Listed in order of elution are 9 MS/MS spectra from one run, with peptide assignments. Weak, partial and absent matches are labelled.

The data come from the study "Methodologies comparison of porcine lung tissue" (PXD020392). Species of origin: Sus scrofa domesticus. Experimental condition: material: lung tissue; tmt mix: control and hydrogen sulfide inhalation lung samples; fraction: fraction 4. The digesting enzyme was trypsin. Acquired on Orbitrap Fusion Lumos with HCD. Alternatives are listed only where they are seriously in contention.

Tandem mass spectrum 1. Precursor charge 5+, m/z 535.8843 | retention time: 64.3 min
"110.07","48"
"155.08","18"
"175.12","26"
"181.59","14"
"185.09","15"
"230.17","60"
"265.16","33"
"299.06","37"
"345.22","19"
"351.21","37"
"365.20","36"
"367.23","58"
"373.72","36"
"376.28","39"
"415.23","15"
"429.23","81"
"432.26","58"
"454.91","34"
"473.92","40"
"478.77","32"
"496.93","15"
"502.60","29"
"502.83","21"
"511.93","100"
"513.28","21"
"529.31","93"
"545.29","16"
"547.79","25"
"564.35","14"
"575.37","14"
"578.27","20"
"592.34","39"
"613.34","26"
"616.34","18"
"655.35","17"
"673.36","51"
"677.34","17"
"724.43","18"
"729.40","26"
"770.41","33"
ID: [+229.1629]-HPGAHQVS[-18.0106]SLHGNVATTPGSPSLGR [fair, 80%] or [+229.1629]-HPGAHQVSS[-18.0106]LHGNVATTPGSPSLGR [speculative, 5%]
Localization is not certain.
Peak annotations for the leading candidate: 110.07 -> imm(H), 155.08 -> internal PG, 175.12 -> y1+, 185.09 -> internal SP, 230.17 -> whole tag, 265.16 -> y5++, 345.22 -> y3+, 365.20 -> b5++, 367.23 -> b1+, 415.23 -> y4-NH3+, 429.23 -> b6++, 432.26 -> y4+, 454.91 -> b11+++, 473.92 -> b12+++, 478.77 -> b7++, 511.93 -> b13+++, 513.28 -> b8++, 529.31 -> y5+, 547.79 -> b9-H2O++, 564.35 -> a4+, 592.34 -> b4+, 613.34 -> b10++, 616.34 -> y6+, 655.35 -> y7-H2O+, 673.36 -> y7+, 729.40 -> b5+, 770.41 -> y8+

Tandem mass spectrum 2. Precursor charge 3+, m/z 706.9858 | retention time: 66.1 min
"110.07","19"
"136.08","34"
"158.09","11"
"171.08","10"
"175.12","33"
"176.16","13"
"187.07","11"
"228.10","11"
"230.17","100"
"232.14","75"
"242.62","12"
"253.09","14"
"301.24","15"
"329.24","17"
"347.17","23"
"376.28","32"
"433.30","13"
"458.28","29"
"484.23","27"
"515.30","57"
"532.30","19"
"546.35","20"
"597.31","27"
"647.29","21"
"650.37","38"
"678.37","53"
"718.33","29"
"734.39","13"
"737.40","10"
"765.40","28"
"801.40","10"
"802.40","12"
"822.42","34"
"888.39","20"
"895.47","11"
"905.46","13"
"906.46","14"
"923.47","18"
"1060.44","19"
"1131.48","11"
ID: [+229.1629]-VEGYSGTAGDSM[+15.9949]AYHN[+0.9840]GR as its M+1 isotope [good, 90%]
Theoretical neutral mass: 2116.9323 Da | Share of listed intensity explained: 82%
Peak annotations: 110.07 -> imm(H), 136.08 -> imm(Y), 158.09 -> y1-NH3+, 175.12 -> y1+, 187.07 -> internal EG, 230.17 -> whole tag, 232.14 -> y2+, 242.62 -> y4++, 253.09 -> internal HN[+0.9840], 301.24 -> a1+, 329.24 -> b1+, 347.17 -> y3+, 458.28 -> b2+, 484.23 -> y4+, 515.30 -> b3+, 647.29 -> y5+, 650.37 -> a4+, 678.37 -> b4+, 718.33 -> y6+, 737.40 -> a5+, 765.40 -> b5+, 822.42 -> b6+, 888.39 -> y8-CH4SO+, 895.47 -> a7+, 905.46 -> b7-H2O+, 906.46 -> b7-H2O+ M+1, 923.47 -> b7+, 1060.44 -> y10-CH4SO+, 1131.48 -> y11-CH4SO+

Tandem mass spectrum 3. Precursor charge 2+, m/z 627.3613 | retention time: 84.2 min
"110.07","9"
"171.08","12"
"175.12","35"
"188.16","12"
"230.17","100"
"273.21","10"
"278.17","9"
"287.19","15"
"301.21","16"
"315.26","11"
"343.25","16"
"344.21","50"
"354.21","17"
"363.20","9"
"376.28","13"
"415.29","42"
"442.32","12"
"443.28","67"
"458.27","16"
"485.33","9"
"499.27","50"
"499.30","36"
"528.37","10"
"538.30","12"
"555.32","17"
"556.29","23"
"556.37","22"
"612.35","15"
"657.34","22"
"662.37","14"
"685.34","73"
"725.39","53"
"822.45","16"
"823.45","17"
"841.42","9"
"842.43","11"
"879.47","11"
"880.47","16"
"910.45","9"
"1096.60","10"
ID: [+229.1629]-AVFDESK[+229.1629] [tentative, 40%] or another sequence or form [tentative, 60%]
Peak annotations: 230.17 -> whole tag, 273.21 -> a1+, 301.21 -> b1+, 376.28 -> y1+, 662.37 -> b4+

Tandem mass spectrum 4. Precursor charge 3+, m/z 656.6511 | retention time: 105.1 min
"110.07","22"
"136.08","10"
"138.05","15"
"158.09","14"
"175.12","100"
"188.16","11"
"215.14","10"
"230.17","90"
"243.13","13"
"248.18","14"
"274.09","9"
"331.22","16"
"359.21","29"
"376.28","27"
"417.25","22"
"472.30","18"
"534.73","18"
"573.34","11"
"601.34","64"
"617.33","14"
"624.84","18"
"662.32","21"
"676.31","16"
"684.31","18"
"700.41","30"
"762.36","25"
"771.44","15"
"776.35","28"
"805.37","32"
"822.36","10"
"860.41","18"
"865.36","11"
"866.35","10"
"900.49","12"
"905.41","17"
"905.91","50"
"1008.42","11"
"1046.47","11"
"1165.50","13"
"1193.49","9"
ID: [+229.1629]-ELEVAEGEGGEAELER with a sodium ion in place of a proton (+21.982 Da) (unlocalised) [good, 90%]
Protein: Hsp90 co-chaperone Cdc37 (CDC37, A0A8D0TK45)
Peak annotations: 158.09 -> y1-NH3+, 175.12 -> y1+, 215.14 -> internal LE-CO, 230.17 -> whole tag, 243.13 -> internal LE, 331.22 -> a1+, 359.21 -> b1+, 417.25 -> y3+, 472.30 -> b2+, 534.73 -> y10++, 573.34 -> a3+, 601.34 -> b3+, 617.33 -> y5+, 684.31 -> y13++, 700.41 -> b4+, 771.44 -> b5+, 805.37 -> y15++, 860.41 -> y8+, 900.49 -> b6+

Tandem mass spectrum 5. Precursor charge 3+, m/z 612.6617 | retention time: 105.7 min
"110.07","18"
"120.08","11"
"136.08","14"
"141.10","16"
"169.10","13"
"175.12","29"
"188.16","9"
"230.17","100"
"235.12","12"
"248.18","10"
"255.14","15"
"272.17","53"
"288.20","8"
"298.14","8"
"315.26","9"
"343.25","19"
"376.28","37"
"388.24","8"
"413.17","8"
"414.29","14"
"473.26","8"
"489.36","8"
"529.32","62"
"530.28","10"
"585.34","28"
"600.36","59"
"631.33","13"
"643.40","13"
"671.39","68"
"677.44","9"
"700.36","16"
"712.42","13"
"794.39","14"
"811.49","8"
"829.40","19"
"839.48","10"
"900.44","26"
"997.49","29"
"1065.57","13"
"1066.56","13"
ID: [+229.1629]-LAN[+0.9840]AAPAPAEDAIEPR [firm, 99%]
Theoretical neutral mass: 1834.9628 Da | Share of listed intensity explained: 73%
Peak annotations: 141.10 -> internal AP-CO, 169.10 -> internal AP, 175.12 -> y1+, 230.17 -> whole tag, 255.14 -> y2-NH3+, 272.17 -> y2+, 298.14 -> internal PAE, 315.26 -> a1+, 343.25 -> b1+, 413.17 -> internal PAED, 414.29 -> b2+, 529.32 -> b3+, 585.34 -> y5+, 600.36 -> b4+, 643.40 -> a5+, 671.39 -> b5+, 700.36 -> y6+, 811.49 -> a7+, 829.40 -> y7+, 839.48 -> b7+, 900.44 -> y8+, 997.49 -> y9+

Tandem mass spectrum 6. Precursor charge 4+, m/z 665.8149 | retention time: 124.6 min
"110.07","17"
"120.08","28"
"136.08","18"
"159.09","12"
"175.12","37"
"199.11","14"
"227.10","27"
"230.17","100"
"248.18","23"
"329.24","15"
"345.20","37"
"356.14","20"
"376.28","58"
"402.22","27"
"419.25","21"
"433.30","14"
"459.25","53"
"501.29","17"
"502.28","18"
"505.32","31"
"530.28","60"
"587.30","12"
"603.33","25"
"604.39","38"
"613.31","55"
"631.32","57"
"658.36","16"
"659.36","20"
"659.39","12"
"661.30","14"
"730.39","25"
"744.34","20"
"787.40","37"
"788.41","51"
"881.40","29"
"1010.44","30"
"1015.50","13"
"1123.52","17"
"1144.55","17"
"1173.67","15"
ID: [+229.1629]-N[+0.9840]GQTVSGLDANWLEHM[+15.9949]SDHFR [good, 90%]
Theoretical neutral mass: 2659.2288 Da | Share of listed intensity explained: 57%
Peak annotations: 110.07 -> imm(H), 120.08 -> imm(F), 159.09 -> imm(W), 175.12 -> y1+, 230.17 -> whole tag, 345.20 -> b1+, 402.22 -> b2+, 459.25 -> y3+, 502.28 -> a3+, 530.28 -> b3+, 603.33 -> a4+, 613.31 -> b4-H2O+, 631.32 -> b4+, 661.30 -> y5+, 730.39 -> b5+, 744.34 -> y6-CH4SO+, 881.40 -> y7-CH4SO+, 1010.44 -> y8-CH4SO+, 1123.52 -> y9-CH4SO+

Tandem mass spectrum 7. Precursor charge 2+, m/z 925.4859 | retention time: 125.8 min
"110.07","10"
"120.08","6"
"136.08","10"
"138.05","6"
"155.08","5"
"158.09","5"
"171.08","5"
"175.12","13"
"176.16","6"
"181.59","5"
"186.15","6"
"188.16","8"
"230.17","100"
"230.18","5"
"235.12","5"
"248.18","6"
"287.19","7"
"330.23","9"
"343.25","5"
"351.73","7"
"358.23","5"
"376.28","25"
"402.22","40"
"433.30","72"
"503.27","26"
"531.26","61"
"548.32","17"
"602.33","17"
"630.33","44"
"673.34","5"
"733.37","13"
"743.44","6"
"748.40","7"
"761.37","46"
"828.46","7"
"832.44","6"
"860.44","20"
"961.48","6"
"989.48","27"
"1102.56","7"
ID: [+229.1629]-GDEVMVELAEN[+0.9840]GK[+229.1629] [firm, 99%]
Theoretical neutral mass: 1848.9545 Da | Share of listed intensity explained: 79%
Peak annotations: 230.17 -> whole tag, 287.19 -> b1+, 376.28 -> y1+, 402.22 -> b2+, 433.30 -> y2+, 503.27 -> a3+, 531.26 -> b3+, 548.32 -> y3+, 602.33 -> a4+, 630.33 -> b4+, 733.37 -> a5+, 748.40 -> y5+, 761.37 -> b5+, 832.44 -> a6+, 860.44 -> b6+, 961.48 -> a7+, 989.48 -> b7+, 1102.56 -> b8+

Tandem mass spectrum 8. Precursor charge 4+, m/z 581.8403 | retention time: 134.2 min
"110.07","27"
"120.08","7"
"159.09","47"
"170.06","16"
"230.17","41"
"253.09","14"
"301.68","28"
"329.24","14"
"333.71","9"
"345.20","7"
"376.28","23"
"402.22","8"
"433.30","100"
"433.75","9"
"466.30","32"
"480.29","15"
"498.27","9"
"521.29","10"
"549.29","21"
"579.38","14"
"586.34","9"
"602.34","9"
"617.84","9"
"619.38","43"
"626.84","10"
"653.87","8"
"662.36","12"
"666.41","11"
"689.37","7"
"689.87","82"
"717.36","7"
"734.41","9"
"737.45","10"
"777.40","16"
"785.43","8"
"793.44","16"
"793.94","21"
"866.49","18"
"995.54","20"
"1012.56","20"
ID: VHLSAEEK[+229.1629]EAVLGLWGK[+229.1629] [good, 90%]
Theoretical neutral mass: 2323.3306 Da | Share of listed intensity explained: 43%
Peak annotations: 110.07 -> imm(H), 159.09 -> imm(W), 230.17 -> whole tag, 301.68 -> y3-NH3++, 376.28 -> y1+, 433.30 -> y2+, 617.84 -> b9-H2O++, 619.38 -> y3+, 626.84 -> b9++, 662.36 -> b10++

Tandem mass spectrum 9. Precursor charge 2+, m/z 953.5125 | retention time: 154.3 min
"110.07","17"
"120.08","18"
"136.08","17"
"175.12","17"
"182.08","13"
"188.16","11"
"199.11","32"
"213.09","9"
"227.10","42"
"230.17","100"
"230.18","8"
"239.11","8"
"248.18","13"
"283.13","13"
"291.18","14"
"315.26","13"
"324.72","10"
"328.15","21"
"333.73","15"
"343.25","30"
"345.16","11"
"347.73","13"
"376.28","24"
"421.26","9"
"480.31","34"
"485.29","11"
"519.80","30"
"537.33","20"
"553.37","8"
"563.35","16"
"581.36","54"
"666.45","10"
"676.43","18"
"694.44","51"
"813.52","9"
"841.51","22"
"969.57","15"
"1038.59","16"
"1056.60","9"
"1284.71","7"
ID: [+229.1629]-LHTIFQSVELPETY [firm, 99%]
Theoretical neutral mass: 1905.0087 Da | Share of listed intensity explained: 77%
Peak annotations: 110.07 -> imm(H), 120.08 -> imm(F), 136.08 -> imm(Y), 182.08 -> y1+, 199.11 -> internal PE-CO, 227.10 -> internal PE, 230.17 -> whole tag, 239.11 -> internal HT, 283.13 -> y2+, 315.26 -> a1+, 328.15 -> internal PET, 343.25 -> b1+, 480.31 -> b2+, 519.80 -> b7-H2O++, 553.37 -> a3+, 563.35 -> b3-H2O+, 581.36 -> b3+, 666.45 -> a4+, 676.43 -> b4-H2O+, 694.44 -> b4+, 813.52 -> a5+, 841.51 -> b5+, 969.57 -> b6+, 1038.59 -> b7-H2O+, 1056.60 -> b7+, 1284.71 -> b9+